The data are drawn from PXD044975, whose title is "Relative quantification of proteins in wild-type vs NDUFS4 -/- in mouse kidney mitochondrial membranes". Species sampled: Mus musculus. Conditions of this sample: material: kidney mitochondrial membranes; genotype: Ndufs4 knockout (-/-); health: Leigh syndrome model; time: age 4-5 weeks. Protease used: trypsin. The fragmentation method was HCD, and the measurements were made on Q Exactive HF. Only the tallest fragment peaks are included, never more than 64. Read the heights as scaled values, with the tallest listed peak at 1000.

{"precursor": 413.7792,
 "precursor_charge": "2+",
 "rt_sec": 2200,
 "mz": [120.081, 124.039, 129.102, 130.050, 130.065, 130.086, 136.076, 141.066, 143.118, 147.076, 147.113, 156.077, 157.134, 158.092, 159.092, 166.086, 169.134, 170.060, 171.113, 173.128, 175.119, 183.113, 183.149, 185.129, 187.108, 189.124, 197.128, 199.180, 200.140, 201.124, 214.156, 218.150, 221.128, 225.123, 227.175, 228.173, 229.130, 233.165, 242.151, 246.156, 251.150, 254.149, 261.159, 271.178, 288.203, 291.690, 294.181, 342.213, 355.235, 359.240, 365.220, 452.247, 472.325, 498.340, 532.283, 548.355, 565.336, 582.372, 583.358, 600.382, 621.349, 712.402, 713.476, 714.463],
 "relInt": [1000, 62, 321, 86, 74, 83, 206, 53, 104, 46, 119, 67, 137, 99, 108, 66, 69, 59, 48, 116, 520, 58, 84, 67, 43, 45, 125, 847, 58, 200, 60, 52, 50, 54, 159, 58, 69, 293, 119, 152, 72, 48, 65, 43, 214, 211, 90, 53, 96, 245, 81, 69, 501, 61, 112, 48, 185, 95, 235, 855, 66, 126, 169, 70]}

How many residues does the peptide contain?
A total of 7 residues.

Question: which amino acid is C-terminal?
Arginine, R.

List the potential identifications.
LLQLLAR [0.85]

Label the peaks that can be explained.
175.119 [y1] | 246.156 [y2] | 359.240 [y3] | 472.325 [y4] | 600.382 [y5] | 227.175 [b2] | 355.235 [b3] | 158.092 [y1-NH3] | 229.130 [y2-NH3] | 342.213 [y3-NH3] | 583.358 [y5-NH3] | 199.180 [a2] | 157.134 [int LA-CO] | 185.129 [int LA] | 214.156 [int LQ-CO] | 242.151 [int LQ]

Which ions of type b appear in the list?
b2 and b3.